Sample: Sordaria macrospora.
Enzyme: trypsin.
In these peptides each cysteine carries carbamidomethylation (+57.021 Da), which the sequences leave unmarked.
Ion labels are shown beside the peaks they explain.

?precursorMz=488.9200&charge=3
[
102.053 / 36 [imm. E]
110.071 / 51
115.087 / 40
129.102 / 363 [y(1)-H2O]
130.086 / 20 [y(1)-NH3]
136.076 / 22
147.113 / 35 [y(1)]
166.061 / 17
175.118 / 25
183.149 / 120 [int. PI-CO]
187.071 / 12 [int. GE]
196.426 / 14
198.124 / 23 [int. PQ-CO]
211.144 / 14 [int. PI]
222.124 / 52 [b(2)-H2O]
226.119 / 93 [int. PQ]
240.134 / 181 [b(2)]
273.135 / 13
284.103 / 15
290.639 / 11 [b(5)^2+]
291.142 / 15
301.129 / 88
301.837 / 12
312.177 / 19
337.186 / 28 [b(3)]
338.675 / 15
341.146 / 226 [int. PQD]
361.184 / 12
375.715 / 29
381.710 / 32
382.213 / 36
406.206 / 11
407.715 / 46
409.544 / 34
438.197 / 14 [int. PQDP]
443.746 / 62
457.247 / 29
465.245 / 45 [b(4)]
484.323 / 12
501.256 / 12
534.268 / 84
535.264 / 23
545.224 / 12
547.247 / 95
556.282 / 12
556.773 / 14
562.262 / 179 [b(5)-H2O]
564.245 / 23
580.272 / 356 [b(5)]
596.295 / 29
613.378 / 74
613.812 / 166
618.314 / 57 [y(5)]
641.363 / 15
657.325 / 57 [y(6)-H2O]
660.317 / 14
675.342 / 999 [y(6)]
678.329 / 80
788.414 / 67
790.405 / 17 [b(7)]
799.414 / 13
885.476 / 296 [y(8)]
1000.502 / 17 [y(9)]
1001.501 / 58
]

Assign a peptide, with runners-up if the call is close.
(pyro)-QKPQDPIGEGREK (prob. 0.99)

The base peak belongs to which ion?
The m/z 675.342 peak is y(6), meaning the last 6 residues (GEGREK), charge 1+.

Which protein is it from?
Amidohydrolase-related domain-containing protein (SMACR_09539, A0A8S9A0V4), residues 84 to 96.

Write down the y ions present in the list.
y1, y5, y6, y8 and y9.

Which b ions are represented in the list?
b2, b3, b4, b5 and b7.